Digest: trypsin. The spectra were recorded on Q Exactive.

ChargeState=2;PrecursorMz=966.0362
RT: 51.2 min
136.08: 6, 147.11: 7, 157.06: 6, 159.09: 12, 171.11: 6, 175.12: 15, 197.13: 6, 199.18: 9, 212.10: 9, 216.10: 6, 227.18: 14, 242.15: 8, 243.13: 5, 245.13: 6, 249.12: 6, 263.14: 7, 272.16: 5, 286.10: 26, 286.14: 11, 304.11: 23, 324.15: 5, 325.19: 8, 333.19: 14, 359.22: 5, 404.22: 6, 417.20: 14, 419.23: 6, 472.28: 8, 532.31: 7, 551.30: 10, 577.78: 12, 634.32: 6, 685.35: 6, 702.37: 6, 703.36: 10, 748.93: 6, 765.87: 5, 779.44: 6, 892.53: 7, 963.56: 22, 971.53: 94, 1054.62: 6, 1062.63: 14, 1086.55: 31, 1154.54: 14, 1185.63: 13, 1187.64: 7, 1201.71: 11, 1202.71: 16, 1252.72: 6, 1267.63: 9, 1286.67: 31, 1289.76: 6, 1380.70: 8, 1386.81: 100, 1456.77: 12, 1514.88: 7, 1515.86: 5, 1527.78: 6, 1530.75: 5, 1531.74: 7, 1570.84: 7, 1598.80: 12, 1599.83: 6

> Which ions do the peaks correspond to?
* 175.12 = y1
* 779.44 = y6
* 892.53 = y7
* 963.56 = y8
* 1062.63 = y9
* 1289.76 = y11
* 1386.81 = y12
* 1514.88 = y13
* 304.11 = b3
* 417.20 = b4
* 748.93 = y13-18^2+
* 157.06 = b2-18
* 286.10 = b3-18
* 325.19 = internal PNL
* 136.08 = Imm-Y

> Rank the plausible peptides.
SSELQPNLVALQTIVYR
Estimated confidence: 0.99
Alternative assignments: none found

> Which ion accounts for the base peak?
That peak, m/z 1386.81, is y12: the last 12 residues (PNLVALQTIVYR), charge 1+.

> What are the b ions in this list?
b3 and b4.

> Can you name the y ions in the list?
y1, y6, y7, y8, y9, y11, y12 and y13.

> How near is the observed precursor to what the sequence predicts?
With a calculated m/z of 966.0335, the error comes to +2.8 ppm.